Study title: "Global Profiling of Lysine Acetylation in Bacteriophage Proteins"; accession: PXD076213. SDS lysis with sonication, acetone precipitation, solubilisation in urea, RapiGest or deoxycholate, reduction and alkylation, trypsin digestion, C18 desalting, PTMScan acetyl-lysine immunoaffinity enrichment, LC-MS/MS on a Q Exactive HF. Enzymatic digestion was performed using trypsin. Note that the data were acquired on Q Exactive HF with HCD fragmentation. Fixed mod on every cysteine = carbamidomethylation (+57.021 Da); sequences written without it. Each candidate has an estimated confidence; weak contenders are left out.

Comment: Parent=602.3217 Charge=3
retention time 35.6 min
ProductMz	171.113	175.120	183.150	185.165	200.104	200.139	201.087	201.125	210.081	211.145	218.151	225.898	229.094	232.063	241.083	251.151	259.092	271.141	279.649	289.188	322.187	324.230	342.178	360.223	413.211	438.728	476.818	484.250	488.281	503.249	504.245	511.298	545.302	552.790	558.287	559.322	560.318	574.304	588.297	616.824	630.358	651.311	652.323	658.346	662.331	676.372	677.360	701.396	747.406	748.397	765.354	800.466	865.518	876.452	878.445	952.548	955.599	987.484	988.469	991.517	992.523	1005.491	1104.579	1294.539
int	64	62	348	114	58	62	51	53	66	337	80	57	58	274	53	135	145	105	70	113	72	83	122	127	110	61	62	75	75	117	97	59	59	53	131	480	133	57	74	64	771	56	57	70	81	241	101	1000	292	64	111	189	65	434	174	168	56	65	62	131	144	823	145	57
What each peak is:
* 218.151 = y2
* 289.188 = y3
* 360.223 = y4
* 488.281 = y5
* 559.322 = y6
* 630.358 = y7
* 701.396 = y8
* 800.466 = y9
* 200.139 = b2
* 676.372 = b6
* 747.406 = b7
* 876.452 = b8
* 438.728 = b8²⁺
* 1005.491 = b9
* 503.249 = b9²⁺
* 552.790 = b10²⁺
* 588.297 = b11²⁺
* 201.125 = y2-NH3
* 987.484 = b9-H2O
* 988.469 = b9-NH3
* 171.113 = int. VA
* 200.104 = int. AQ
* 201.087 = int. AE
* 241.083 = int. EE-H2O
* 259.092 = int. EE
* 271.141 = int. AAQ
* 342.178 = int. AAAQ
Sequences that fit:
1) KAELSFAEEVAAAQAAAK	99%
Calculated monoisotopic mass: 1803.9367 Da; Matched intensity: 59%; Bonds covered: 12 of 17; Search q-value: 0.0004; Measured neutral mass: 1803.943 Da